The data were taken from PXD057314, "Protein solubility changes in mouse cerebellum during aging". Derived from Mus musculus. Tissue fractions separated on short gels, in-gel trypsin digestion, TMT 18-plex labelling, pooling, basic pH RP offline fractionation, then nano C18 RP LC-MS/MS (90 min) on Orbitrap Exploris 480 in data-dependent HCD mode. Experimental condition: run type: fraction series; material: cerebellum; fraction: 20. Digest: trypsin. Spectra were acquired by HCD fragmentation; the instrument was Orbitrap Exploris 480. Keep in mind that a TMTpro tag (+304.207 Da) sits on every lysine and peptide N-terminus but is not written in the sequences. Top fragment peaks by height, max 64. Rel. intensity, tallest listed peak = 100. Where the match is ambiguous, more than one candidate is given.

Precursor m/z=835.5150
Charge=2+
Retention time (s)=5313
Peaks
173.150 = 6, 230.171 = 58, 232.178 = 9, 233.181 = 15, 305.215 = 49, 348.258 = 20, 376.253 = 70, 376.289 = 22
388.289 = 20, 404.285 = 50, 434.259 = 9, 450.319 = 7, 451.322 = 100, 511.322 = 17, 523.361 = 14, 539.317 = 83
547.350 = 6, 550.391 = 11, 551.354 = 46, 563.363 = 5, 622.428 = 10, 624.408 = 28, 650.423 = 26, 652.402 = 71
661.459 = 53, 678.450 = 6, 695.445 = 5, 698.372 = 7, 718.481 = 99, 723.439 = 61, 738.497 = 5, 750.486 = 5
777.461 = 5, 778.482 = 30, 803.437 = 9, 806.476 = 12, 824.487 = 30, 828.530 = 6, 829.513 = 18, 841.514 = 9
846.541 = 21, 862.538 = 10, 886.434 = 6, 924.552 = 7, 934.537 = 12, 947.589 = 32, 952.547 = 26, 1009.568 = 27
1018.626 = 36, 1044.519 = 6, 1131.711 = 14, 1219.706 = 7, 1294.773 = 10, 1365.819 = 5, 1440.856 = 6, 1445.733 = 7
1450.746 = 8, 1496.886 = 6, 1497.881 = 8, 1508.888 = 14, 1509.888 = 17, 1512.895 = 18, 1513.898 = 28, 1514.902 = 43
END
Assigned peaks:
y1: 451.322
y4: 718.481
b2: 539.317
b3: 652.402
b1: 376.253
b4: 723.439
y3: 661.459
cleaved tag: 305.215
y7: 1018.626
y6: 947.589
b5: 824.487
a3: 624.408
b7: 1009.568
b6: 952.547
y5: 846.541
a1: 348.258
y5-NH3: 829.513
a2: 511.322
y8: 1131.711
b6-H2O: 934.537
b5-H2O: 806.476
y9: 1294.773
b9: 1219.706
a6: 924.552
a4: 695.445
Candidates, best first:
1. AYIATQGPLK (confidence 99%)
Mass error: +5.7 ppm; Explained intensity: 61%; Bond coverage: 8 of 9; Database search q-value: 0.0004; Organism: Mus musculus; Order not shown by the fragments: P8-L9